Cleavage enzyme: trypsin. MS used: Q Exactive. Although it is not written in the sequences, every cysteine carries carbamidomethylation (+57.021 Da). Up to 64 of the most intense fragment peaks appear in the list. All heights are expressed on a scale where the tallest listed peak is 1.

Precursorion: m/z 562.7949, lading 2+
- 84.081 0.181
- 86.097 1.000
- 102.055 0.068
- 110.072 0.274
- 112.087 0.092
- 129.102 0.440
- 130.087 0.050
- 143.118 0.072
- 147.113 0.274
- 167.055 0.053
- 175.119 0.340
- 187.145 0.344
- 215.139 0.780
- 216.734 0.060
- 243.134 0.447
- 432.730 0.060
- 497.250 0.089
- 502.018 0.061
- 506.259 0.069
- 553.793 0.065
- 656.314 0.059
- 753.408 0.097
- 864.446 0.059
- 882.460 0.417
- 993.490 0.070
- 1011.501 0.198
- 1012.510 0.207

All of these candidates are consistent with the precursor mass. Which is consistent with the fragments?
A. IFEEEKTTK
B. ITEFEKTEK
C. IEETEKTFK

Answer: C
Series b and y, matched ions: 4 for A, 4 for B and 6 for C.

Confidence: 0.99
Marked peaks: 147.113 [y1+], 753.408 [y6+], 882.460 [y7+], 1011.501 [y8+], 506.259 [y8++], 243.134 [b2+], 129.102 [y1-H2O+], 130.087 [y1-NH3+], 864.446 [y7-H2O+], 432.730 [y7-H2O++], 993.490 [y8-H2O+], 497.250 [y8-H2O++], 215.139 [a2+], 553.793 [precursor-H2O++], 84.081 [immonium K-NH3], 86.097 [immonium L/I], 102.055 [immonium E], 1012.510 [y8+ 13C]